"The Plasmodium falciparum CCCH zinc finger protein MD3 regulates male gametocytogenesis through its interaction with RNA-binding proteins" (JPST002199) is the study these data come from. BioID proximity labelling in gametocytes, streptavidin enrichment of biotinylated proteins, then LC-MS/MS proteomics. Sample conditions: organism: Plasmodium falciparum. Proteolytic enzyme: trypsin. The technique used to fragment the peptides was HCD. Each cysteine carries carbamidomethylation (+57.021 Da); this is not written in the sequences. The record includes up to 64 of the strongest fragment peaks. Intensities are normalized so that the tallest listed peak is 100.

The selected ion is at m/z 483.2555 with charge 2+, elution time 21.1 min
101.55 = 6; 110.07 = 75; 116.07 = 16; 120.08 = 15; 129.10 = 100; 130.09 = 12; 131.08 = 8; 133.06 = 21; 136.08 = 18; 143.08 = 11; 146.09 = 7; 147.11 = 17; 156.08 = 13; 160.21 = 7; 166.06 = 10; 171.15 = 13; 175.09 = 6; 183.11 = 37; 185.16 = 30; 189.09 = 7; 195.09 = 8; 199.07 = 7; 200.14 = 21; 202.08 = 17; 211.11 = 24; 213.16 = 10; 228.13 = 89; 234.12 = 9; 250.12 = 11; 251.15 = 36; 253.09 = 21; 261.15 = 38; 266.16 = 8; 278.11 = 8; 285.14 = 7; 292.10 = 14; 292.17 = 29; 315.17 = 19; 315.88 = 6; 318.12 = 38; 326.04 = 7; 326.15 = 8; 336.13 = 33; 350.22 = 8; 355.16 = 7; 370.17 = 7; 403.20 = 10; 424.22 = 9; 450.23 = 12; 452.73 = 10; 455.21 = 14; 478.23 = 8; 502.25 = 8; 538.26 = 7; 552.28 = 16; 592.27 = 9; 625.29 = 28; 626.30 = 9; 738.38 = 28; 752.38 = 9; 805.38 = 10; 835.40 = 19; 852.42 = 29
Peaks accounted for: 133.06 -> y1 | 136.08 -> immonium Y | 200.14 -> a2 | 211.11 -> b2-NH3 | 228.13 -> b2 | 261.15 -> y2 | 315.17 -> internal NLS | 424.22 -> y3 | 478.23 -> internal LSNY | 538.26 -> y4 | 625.29 -> y5 | 738.38 -> y6 | 835.40 -> y7-NH3 | 852.42 -> y7
Candidates:
  INLSNYKN, probability 0.99
Modifications: none | Molecular formula: C42H68N12O14 | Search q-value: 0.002 | Measured neutral mass: 964.496 Da | Order not shown by the fragments: none